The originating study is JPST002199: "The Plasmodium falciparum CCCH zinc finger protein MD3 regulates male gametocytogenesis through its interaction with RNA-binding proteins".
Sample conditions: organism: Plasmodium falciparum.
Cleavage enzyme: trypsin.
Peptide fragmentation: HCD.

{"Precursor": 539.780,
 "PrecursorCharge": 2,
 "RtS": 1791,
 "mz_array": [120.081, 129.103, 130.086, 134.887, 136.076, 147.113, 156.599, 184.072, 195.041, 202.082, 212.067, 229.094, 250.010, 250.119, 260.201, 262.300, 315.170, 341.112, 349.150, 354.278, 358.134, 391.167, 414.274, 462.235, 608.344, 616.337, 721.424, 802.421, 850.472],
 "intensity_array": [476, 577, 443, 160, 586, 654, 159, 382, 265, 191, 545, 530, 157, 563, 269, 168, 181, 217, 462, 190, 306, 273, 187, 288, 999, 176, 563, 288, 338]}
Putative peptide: NNEISNFIK
Certainty: high
Also possible: nothing close
Molecular formula: C47H75N13O16 | Calculated monoisotopic mass: 1077.5455 Da | Bonds covered: 5 of 8 | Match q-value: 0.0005 | Order not fixed by the main ion series: S5-F7
Peak annotations: 147.11 = y1+, 260.20 = y2+, 608.34 = y5+, 721.42 = y6+, 850.47 = y7+, 229.09 = b2+, 358.13 = b3+, 129.10 = y1-H2O+, 130.09 = y1-NH3+, 212.07 = b2-NH3+, 341.11 = b3-NH3+, 184.07 = internal SN-H2O, 202.08 = internal SN, 315.17 = internal ISN, 349.15 = internal SNF, 462.24 = internal ISNF, 120.08 = Imm-F